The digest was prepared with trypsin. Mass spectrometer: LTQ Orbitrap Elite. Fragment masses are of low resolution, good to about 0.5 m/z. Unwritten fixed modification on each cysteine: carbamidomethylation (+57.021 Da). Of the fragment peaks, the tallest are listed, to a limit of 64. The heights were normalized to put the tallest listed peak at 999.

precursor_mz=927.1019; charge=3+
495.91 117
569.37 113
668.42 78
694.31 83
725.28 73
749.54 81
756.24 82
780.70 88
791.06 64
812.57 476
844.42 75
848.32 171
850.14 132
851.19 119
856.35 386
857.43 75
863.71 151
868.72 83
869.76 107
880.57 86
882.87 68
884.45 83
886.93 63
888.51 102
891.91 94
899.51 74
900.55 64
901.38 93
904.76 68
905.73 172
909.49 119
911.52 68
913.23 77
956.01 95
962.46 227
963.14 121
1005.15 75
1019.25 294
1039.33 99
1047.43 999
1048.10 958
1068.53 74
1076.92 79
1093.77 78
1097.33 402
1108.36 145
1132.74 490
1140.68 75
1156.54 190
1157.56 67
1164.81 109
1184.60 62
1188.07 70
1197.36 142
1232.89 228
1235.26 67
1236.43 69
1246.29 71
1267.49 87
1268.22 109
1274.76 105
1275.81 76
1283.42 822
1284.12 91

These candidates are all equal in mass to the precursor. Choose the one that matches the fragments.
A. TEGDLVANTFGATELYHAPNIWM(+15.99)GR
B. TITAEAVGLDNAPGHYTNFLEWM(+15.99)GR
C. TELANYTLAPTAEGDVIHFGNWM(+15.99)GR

Choice B, TITAEAVGLDNAPGHYTNFLEWM(+15.99)GR. b and y ions with a match: 8 for A, 18 for B and 4 for C.

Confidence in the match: highly likely, 90%
Peaks accounted for:
* 569.37 = b_6-H2O
* 668.42 = b_7-H2O
* 694.31 = y_5
* 812.57 = y_13++
* 856.35 = b_17++ or b_9
* 962.46 = y_16++
* 1019.25 = y_17++
* 1047.43 = y_18++
* 1097.33 = y_19++
* 1108.36 = b_21++
* 1132.74 = y_20++
* 1156.54 = b_12
* 1157.56 = b_12 13C
* 1188.07 = y_21-H2O++
* 1197.36 = y_21++
* 1232.89 = y_22++
* 1274.76 = b_23++
* 1283.42 = y_23++